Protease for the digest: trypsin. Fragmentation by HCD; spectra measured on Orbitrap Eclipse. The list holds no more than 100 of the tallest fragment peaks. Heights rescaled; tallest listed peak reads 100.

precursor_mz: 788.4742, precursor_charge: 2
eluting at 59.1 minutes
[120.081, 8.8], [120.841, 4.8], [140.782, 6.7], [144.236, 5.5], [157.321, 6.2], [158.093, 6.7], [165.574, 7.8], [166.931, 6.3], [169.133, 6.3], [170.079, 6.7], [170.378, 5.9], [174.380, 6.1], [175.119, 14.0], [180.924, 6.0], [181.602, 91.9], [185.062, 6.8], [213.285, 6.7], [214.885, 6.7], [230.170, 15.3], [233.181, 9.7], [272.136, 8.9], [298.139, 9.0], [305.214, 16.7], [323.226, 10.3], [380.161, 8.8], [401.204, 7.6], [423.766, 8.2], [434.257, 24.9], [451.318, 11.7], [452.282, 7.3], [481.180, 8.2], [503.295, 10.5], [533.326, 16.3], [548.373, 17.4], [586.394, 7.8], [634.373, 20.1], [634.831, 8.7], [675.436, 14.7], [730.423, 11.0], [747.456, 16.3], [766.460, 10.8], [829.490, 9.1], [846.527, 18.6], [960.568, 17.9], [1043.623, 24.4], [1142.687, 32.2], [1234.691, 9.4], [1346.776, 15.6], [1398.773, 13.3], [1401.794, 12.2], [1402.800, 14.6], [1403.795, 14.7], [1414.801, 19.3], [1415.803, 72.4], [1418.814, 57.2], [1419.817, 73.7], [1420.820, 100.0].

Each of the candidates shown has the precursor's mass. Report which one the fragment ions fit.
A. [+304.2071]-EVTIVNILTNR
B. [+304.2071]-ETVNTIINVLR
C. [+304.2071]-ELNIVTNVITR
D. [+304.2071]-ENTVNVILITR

[+304.2071]-EVTIVNILTNR, candidate A. Match counts for b and y ions: 12 for A, 4 for B, 3 for C and 3 for D.

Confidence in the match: 99%
Explained peaks: y1-NH3 (158.093), y1 (175.119), y2-NH3 (272.136), cleaved tag (305.214), b1 (434.257), y4 (503.295), b2 (533.326), b3 (634.373), y6 (730.423), b4 (747.456), y7 (829.490), b5 (846.527), b6 (960.568), y9 (1043.623), y10 (1142.687)